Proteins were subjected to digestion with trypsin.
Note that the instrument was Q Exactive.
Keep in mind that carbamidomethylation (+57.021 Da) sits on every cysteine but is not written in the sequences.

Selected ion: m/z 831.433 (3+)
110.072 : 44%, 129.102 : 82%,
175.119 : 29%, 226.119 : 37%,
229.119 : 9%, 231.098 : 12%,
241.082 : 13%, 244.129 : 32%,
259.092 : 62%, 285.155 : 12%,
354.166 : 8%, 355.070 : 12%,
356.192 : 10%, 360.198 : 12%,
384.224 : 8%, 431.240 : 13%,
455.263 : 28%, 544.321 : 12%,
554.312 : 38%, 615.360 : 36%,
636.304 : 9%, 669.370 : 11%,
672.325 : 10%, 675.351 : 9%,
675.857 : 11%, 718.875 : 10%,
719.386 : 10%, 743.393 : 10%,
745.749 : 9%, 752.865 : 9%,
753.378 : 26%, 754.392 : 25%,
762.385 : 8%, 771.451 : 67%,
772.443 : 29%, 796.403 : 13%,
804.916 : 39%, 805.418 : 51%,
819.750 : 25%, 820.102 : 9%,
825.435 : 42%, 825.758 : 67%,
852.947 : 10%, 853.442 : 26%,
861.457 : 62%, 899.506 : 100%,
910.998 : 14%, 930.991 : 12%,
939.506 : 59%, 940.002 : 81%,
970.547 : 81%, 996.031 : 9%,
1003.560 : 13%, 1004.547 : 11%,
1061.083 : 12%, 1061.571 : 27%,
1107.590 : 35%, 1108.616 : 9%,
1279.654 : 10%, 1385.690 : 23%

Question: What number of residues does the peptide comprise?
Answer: 25 residues long.

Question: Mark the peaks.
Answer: 110.072 = H immonium, 175.119 = y1, 229.119 = int LD, 231.098 = a2, 241.082 = b2-H2O, 244.129 = int DK, 259.092 = b2, 285.155 = int QGV, 354.166 = b3-H2O, 356.192 = int AQGV, 360.198 = y3, 431.240 = y4, 544.321 = y5, 554.312 = y11^2, 615.360 = y6, 672.325 = b6, 675.351 = y14^2, 675.857 = y14^2 iso1, 718.875 = y15^2, 752.865 = b15-H2O^2, 753.378 = b7-H2O, 754.392 = y16^2, 771.451 = y8, 796.403 = y17-NH3^2, 804.916 = y17^2, 805.418 = y17^2 iso1, 825.435 = p-H2O^3, 825.758 = p-NH3^3, 852.947 = y18-NH3^2, 861.457 = y18^2, 899.506 = y9, 910.998 = y19^2, 930.991 = y20-NH3^2, 939.506 = y20^2, 940.002 = y20^2 iso1, 970.547 = y10, 1003.560 = y21^2, 1061.083 = y22^2, 1107.590 = y11, 1108.616 = y23-H2O^2, 1385.690 = b14

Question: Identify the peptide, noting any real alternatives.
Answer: EELDKGVITASAGNHAQGVALAGQR
Match confidence: confident

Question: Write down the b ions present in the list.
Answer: b2, b6 and b14.

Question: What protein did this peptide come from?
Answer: Threonine dehydratase 2 biosynthetic, chloroplastic (TD2, P25306), residues 157 to 181.

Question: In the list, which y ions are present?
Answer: y1, y3, y4, y5, y6, y8, y9, y10, y11, y14, y15, y16, y17, y18, y19, y20, y21 and y22.